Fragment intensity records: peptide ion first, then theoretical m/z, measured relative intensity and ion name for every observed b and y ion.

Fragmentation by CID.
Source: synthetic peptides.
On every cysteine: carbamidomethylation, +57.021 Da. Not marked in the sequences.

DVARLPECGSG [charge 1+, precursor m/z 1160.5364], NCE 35
[380.123,17] "y4"
[442.241,66] "b4"
[509.166,3] "y5"
[555.325,49] "b5"
[606.219,174] "y6"
[652.378,6] "b6"
[719.303,46] "y7"
[781.420,180] "b7"
[875.404,34] "y8"
[941.451,16] "b8"
[946.441,51] "y9"
[998.472,30] "b9"
[1045.510,999] "y10"
[1085.504,120] "b10"

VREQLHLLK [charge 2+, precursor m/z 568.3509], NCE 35
[256.177,18] "b2"
[257.143,3] "b4²⁺"
[260.197,132] "y2"
[312.216,1] "y5²⁺"
[313.685,3] "b5²⁺"
[373.281,107] "y3"
[376.245,1] "y6²⁺"
[382.214,527] "b6²⁺"
[385.219,17] "b3"
[438.756,999] "b7²⁺"
[495.298,535] "b8²⁺"
[510.340,79] "y4"
[513.278,34] "b4"
[518.817,43] "y8²⁺"
[623.424,16] "y5"
[626.362,140] "b5"
[751.482,17] "y6"
[763.421,237] "b6"
[876.505,381] "b7"
[880.525,50] "y7"
[989.589,190] "b8"

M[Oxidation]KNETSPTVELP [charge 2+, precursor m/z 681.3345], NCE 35
[229.155,20] "y2"
[276.138,11] "b2"
[354.155,4] "b6²⁺"
[358.197,14] "y3"
[390.181,8] "b3"
[402.681,4] "b7²⁺"
[453.205,7] "b8²⁺"
[457.266,9] "y4"
[502.740,15] "b9²⁺"
[519.223,19] "b4"
[558.313,58] "y5"
[567.261,370] "b10²⁺"
[607.817,28] "y11²⁺"
[620.271,43] "b5"
[623.803,999] "b11²⁺"
[655.366,88] "y6"
[707.303,100] "b6"
[742.398,26] "y7"
[804.356,9] "b7"
[843.446,14] "y8"
[905.403,19] "b8"
[972.488,11] "y9"
[1004.472,59] "b9"
[1086.531,12] "y10"
[1133.514,103] "b10"
[1214.626,3] "y11"
[1246.598,122] "b11"

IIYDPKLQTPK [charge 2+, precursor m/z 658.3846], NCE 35
[227.175,169] "b2"
[244.166,73] "y2"
[345.213,83] "y3"
[357.729,11] "y6²⁺"
[365.710,6] "b6²⁺"
[390.239,45] "b3"
[406.255,641] "y7²⁺"
[463.769,52] "y8²⁺"
[473.272,25] "y4"
[486.282,17] "b8²⁺"
[505.266,221] "b4"
[536.805,32] "b9²⁺"
[545.301,844] "y9²⁺"
[585.332,35] "b10²⁺"
[586.356,123] "y5"
[601.843,269] "y10²⁺"
[602.318,269] "b5"
[714.451,32] "y6"
[730.413,22] "b6"
[811.504,999] "y7"
[843.497,31] "b7"
[926.531,223] "y8"
[971.556,79] "b8"
[1072.604,187] "b9"
[1089.594,573] "y9"
[1169.656,30] "b10"
[1202.678,10] "y10"

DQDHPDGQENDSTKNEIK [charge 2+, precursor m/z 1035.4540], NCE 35
[389.239,30] "y3"
[496.179,175] "b4"
[503.282,85] "y4"
[631.377,39] "y5"
[669.745,18] "b12²⁺"
[708.258,455] "b6"
[739.342,17] "y13²⁺"
[765.280,56] "b7"
[784.316,36] "b14²⁺"
[787.868,89] "y14²⁺"
[819.457,483] "y7"
[841.338,42] "b15²⁺"
[856.398,999] "y15²⁺"
[893.338,192] "b8"
[905.859,433] "b16²⁺"
[913.911,53] "y16²⁺"
[934.484,64] "y8"
[962.401,360] "b17²⁺"
[977.940,559] "y17²⁺"
[1022.381,90] "b9"
[1048.527,56] "y9"
[1136.424,75] "b10"
[1177.570,32] "y10"
[1251.451,339] "b11"
[1338.483,66] "b12"
[1362.650,707] "y12"
[1439.531,13] "b13"
[1477.677,115] "y13"
[1567.625,82] "b14"
[1574.729,477] "y14"
[1810.711,46] "b16"

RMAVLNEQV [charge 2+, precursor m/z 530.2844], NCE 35
[246.145,92] "y2"
[286.173,17] "b5²⁺"
[288.149,22] "b2"
[343.194,18] "b6²⁺"
[359.186,86] "b3"
[375.187,151] "y3"
[407.716,508] "b7²⁺"
[458.254,555] "b4"
[471.745,999] "b8²⁺"
[489.230,148] "y4"
[571.338,432] "b5"
[602.314,189] "y5"
[685.381,315] "b6"
[701.383,58] "y6"
[772.420,16] "y7"
[814.424,272] "b7"
[903.460,1] "y8"
[942.483,117] "b8"

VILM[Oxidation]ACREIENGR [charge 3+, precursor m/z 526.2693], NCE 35
[175.119,3] "y1"
[213.160,68] "b2"
[232.140,1] "y2"
[238.117,1] "y4²⁺"
[294.659,4] "y5²⁺"
[326.244,13] "b3"
[346.183,17] "y3"
[359.180,4] "y6²⁺"
[430.728,12] "b7²⁺"
[437.230,24] "y7²⁺"
[473.279,14] "b4"
[475.226,87] "y4"
[495.249,67] "b8²⁺"
[517.246,52] "y8²⁺"
[544.316,8] "b5"
[551.791,40] "b9²⁺"
[552.764,85] "y9²⁺"
[588.310,15] "y5"
[616.312,16] "b10²⁺"
[626.282,139] "y10²⁺"
[673.334,46] "b11²⁺"
[682.824,999] "y11²⁺"
[701.844,1] "b12²⁺"
[704.347,7] "b6"
[717.353,9] "y6"
[739.366,63] "y12²⁺"
[860.448,1] "b7"
[989.491,14] "b8"
[1102.575,1] "b9"

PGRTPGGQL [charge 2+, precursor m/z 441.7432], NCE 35
[132.102,25] "y1"
[155.081,11] "b2"
[260.160,16] "y2"
[283.656,11] "b6²⁺"
[311.183,58] "b3"
[312.167,37] "b7²⁺"
[317.182,10] "y3"
[364.706,2] "y7²⁺"
[374.203,12] "y4"
[376.196,999] "b8²⁺"
[412.230,166] "b4"
[471.256,170] "y5"
[509.283,21] "b5"
[566.305,72] "b6"
[572.304,35] "y6"
[623.326,109] "b7"
[728.405,22] "y7"
[751.385,153] "b8"
[785.426,65] "y8"

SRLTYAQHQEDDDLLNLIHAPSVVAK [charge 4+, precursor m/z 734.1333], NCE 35
[218.150,18] "y2"
[244.140,10] "b2"
[252.163,6] "y5²⁺"
[270.161,14] "y8³⁺"
[311.171,17] "b5²⁺"
[317.218,21] "y3"
[336.208,7] "y7²⁺"
[346.690,17] "b6²⁺"
[357.224,18] "b3"
[362.521,3] "b9³⁺"
[383.564,25] "y11³⁺"
[404.737,314] "y8²⁺"
[405.535,28] "b10³⁺"
[416.287,15] "y4"
[421.259,17] "y12³⁺"
[443.878,10] "b11³⁺"
[458.272,38] "b4"
[461.279,91] "y9²⁺"
[479.249,132] "b8²⁺"
[497.296,13] "y14³⁺"
[503.319,19] "y5"
[517.821,43] "y10²⁺"
[520.562,20] "b13³⁺"
[535.638,36] "y15³⁺"
[543.278,237] "b9²⁺"
[558.257,18] "b14³⁺"
[574.843,110] "y11²⁺"
[595.952,35] "b15³⁺"
[600.372,320] "y6"
[607.799,147] "b10²⁺"
[621.336,127] "b5"
[631.385,48] "y12²⁺"
[633.966,60] "b16³⁺"
[659.681,87] "y18³⁺"
[665.313,119] "b11²⁺"
[671.409,620] "y7"
[671.661,620] "b17³⁺"
[687.927,201] "y13²⁺"
[692.373,185] "b6"
[705.367,179] "y19³⁺"
[709.355,61] "b18³⁺"
[722.826,149] "b12²⁺"
[745.440,91] "y14²⁺"
[771.733,138] "y21³⁺"
[778.721,344] "b20³⁺"
[780.340,407] "b13²⁺"
[802.954,126] "y15²⁺"
[808.468,799] "y8"
[820.431,263] "b7"
[836.882,639] "b14²⁺"
[859.770,62] "y23³⁺"
[860.467,133] "y16²⁺"
[873.105,129] "b23³⁺"
[893.424,419] "b15²⁺"
[897.464,99] "y24³⁺"
[906.128,244] "b24³⁺"
[921.552,210] "y9"
[924.989,327] "y17²⁺"
[929.807,122] "b25³⁺"
[949.498,49] "y25³⁺"
[950.445,999] "b16²⁺"
[957.490,139] "b8"
[989.018,236] "y18²⁺"
[1006.987,686] "b17²⁺"
[1034.636,71] "y10"
[1057.547,55] "y19²⁺"
[1063.529,315] "b18²⁺"
[1085.549,10] "b9"
[1121.577,16] "y20²⁺"
[1132.059,25] "b19²⁺"
[1148.679,37] "y11"
[1167.577,45] "b20²⁺"
[1214.591,11] "b10"
[1238.627,2] "y22²⁺"
[1259.620,10] "b22²⁺"
[1261.763,7] "y12"
[1309.154,23] "b23²⁺"
[1329.618,4] "b11"
[1374.847,2] "y13"
[1444.645,5] "b12"
[1489.874,5] "y14"

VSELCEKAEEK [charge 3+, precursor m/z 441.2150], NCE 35
[138.581,1] "y2²⁺"
[147.113,10] "y1"
[187.108,74] "b2"
[203.103,1] "y3²⁺"
[276.155,43] "y2"
[302.669,6] "y5²⁺"
[316.150,5] "b3"
[367.190,9] "y6²⁺"
[405.198,8] "y3"
[429.234,50] "b4"
[459.223,7] "b8²⁺"
[476.235,13] "y4"
[503.747,97] "y8²⁺"
[523.745,31] "b9²⁺"
[568.269,452] "y9²⁺"
[588.266,16] "b10²⁺"
[589.265,7] "b5"
[604.330,22] "y5"
[611.785,999] "y10²⁺"
[718.308,4] "b6"
[733.373,5] "y6"
[893.403,2] "y7"
[917.440,2] "b8"
[1006.487,1] "y8"
[1046.482,1] "b9"